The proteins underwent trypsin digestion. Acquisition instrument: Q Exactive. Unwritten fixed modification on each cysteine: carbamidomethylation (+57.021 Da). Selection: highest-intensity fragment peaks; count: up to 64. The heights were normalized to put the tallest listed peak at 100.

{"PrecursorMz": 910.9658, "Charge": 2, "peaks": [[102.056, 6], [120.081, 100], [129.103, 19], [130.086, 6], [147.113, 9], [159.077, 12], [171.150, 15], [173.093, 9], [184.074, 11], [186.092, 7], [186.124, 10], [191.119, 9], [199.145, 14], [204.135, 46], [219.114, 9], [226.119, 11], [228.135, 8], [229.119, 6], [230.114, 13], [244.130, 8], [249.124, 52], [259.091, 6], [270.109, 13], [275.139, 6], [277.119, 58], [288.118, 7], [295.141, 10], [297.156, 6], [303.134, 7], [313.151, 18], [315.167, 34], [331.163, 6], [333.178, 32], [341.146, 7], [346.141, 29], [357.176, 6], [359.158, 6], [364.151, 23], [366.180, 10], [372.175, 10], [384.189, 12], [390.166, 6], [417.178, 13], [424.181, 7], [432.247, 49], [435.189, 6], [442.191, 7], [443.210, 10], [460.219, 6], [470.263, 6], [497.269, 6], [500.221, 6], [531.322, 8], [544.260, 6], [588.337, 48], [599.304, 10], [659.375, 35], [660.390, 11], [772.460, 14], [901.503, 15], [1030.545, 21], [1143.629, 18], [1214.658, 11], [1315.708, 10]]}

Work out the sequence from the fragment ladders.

The precursor m/z of 910.9658 at charge 2+ translates to a neutral mass of 1819.917 Da.

y ions: C-terminus first, starting mass water plus a proton (19.018):
y1 147.113: +128.095 = K
y2 204.135: +57.022 = G
y3 333.178: +129.043 = E
y4 432.247: +99.069 = V
y(n) 588.337: +156.090 = a mass that would fit R, or G + V
y(n) 659.375: +71.038 = A
y(n) 772.460: +113.085 = L/I
y(n) 901.503: +129.043 = E
y(n) 1030.545: +129.042 = E
y(n) 1143.629: +113.084 = L/I
y(n) 1214.658: +71.029 = A
y(n) 1315.708: +101.050 = T
Between the last y ion and the whole peptide (MH+): 505.22 = a gap of unknown composition

b ions in order from the N-terminus, measured from a proton (1.007):
b2 277.119: +276.112 = a mass that would fit E + F
b3 364.151: +87.032 = S
b4 435.189: +71.038 = A

Joining the ladders at b 435.189 and y 1315.708: 71.03 = A

Result: [gap 276.112]SAATALEELA[gap 156.090]VEGK, incomplete where a mass is shown. L is written for L/I.

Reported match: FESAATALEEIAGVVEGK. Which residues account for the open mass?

276.112: FE, 276.111 by calculation
156.090: GV, 156.090 by calculation
Whole peptide: calculated 1819.920 Da, measured 1819.917.

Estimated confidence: 99%
Peaks accounted for: imm. F = 120.081, b2 = 277.119, a2 = 249.124, y4 = 432.247, y6 = 588.337, y2 = 204.135, y7 = 659.375, y3-H2O = 315.167, y3 = 333.178, b3-H2O = 346.141, b3 = 364.151, y10 = 1030.545, y1-H2O = 129.103, y11 = 1143.629, y9 = 901.503, internal-VV-CO = 171.150, y8 = 772.460, internal-VV = 199.145, b4-H2O = 417.178, internal-ESA-H2O = 270.109, internal-SAA = 230.114, internal-SA = 159.077, internal-AAT-H2O = 226.119, y12 = 1214.658, internal-LEE = 372.175, y2-H2O = 186.124, y13 = 1315.708, y1 = 147.113, internal-AT = 173.093, internal-AGV = 228.135, internal-AAT = 244.130, internal-ESA = 288.118, internal-ESAA = 359.158, y1-NH3 = 130.086, imm. E = 102.056, internal-VE = 229.119, internal-SAAT = 331.163, b4 = 435.189, internal-EE = 259.091